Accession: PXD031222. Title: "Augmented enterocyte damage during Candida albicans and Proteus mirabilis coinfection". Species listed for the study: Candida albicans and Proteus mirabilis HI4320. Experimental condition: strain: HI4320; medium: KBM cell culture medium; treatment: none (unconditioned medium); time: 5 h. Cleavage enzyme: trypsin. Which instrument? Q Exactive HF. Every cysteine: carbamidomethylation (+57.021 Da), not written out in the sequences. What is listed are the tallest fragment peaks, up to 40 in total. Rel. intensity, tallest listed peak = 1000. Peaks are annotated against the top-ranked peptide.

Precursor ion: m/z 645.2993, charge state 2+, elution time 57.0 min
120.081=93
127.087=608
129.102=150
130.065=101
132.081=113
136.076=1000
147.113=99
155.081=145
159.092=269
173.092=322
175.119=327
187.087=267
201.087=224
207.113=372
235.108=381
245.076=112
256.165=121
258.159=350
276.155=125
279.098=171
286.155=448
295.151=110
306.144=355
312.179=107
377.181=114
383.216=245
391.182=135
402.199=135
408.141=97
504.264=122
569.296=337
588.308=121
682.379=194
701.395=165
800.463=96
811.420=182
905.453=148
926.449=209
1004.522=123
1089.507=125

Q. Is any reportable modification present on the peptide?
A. None to report.

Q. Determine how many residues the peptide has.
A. 10 residues in total.

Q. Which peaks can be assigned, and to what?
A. y1 +R 175.119, y2 +H 312.179, y3 +A 383.216, y4 +W 569.296, y5 +L 682.379, y6 +E 811.420, y7 +D 926.449, y8 +Y 1089.507, b2 +AE 201.087, y2-NH3 295.151, a2 173.092, internal DE 245.076, internal YD 279.098, internal EYD 408.141, imm Y 136.076, imm W 159.092

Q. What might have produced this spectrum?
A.
1) AEYDELWAHR [high, 99%]
Likely interfering peptide: VWVTTQAIDEK, charge 2, m/z 645.34; its peaks: y1 147.113, y2 276.155, b2 286.155, y3 391.182, y4 504.264, y8 905.453, y9 1004.522